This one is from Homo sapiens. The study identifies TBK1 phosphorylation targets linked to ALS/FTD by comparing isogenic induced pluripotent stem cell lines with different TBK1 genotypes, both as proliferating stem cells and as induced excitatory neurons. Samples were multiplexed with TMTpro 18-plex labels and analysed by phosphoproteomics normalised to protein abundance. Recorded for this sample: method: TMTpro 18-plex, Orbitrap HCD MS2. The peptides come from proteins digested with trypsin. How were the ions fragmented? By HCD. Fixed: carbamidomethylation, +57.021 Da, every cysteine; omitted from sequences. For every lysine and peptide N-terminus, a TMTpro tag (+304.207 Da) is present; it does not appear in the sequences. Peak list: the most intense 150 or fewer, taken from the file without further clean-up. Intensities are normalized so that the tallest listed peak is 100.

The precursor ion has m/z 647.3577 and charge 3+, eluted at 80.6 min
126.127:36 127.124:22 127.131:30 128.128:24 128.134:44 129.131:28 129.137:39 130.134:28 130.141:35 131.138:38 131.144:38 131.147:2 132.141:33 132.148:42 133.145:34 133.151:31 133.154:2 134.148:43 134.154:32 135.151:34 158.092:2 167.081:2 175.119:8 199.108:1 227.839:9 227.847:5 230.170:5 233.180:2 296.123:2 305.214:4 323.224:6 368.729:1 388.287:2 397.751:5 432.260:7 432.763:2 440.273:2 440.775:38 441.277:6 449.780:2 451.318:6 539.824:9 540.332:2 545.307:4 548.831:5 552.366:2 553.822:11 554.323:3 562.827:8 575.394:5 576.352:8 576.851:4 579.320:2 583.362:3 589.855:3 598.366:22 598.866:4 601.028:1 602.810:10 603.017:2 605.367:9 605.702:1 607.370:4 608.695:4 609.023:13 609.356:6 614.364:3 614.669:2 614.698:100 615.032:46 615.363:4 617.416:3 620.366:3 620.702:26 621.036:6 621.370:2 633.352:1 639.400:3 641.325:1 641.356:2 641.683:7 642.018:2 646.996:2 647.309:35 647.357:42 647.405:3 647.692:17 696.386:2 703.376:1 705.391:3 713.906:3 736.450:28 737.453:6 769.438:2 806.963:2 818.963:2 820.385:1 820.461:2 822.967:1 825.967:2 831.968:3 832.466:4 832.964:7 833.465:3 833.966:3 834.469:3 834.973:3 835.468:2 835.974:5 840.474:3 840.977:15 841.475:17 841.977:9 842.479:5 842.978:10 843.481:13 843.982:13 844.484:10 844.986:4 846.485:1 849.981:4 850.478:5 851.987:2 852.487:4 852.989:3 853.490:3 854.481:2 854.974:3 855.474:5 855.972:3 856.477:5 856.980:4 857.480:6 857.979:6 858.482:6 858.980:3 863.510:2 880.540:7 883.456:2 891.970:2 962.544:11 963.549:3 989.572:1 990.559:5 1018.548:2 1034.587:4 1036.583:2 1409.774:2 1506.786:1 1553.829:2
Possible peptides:
* RRPPS[Phospho]PEPSTK	99%
Modifications: phosphorylation on S5 | Monoisotopic mass: 1939.0538 Da | Precursor error: -1.3 ppm | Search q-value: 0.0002 | From protein: Spectrin beta chain, non-erythrocytic 1 (SPTBN1, Q01082) | Location: 2098-2108 | Taxon: Homo sapiens | Residues whose order the peaks leave open: R1-R2, P3-S5, P6-E7
Fragment matches: {"126.127": "reporter", "127.124": "reporter", "127.131": "reporter", "128.128": "reporter", "128.134": "reporter", "129.131": "reporter", "129.137": "reporter", "130.134": "reporter", "130.141": "reporter", "131.138": "reporter", "131.144": "reporter", "131.147": "reporter", "132.141": "reporter", "132.148": "reporter", "133.145": "reporter", "133.151": "reporter", "133.154": "reporter", "134.148": "reporter", "134.154": "reporter", "135.151": "reporter", "305.214": "tag ion", "368.729": "y4 2+", "397.751": "b4-NH3 2+", "440.775": "b5-H3PO4 2+", "441.277": "b5-H3PO4 2+ M+1", "451.318": "y1", "552.366": "y2", "553.822": "b7-H3PO4 2+", "554.323": "b7-H3PO4 2+ M+1", "602.810": "b7 2+", "614.698": "precursor-H3PO4 3+", "615.032": "precursor-H3PO4 3+ M+1", "615.363": "precursor-H3PO4 3+ M+2", "617.416": "b2", "639.400": "y3", "641.356": "precursor-H2O 3+", "641.683": "precursor-NH3 3+", "642.018": "precursor-NH3 3+ M+1", "647.357": "precursor 3+", "647.692": "precursor 3+ M+1", "696.386": "b10-H3PO4 2+", "736.450": "y4", "737.453": "y4 M+1", "880.540": "b5-H3PO4", "962.544": "y6", "963.549": "y6 M+1"}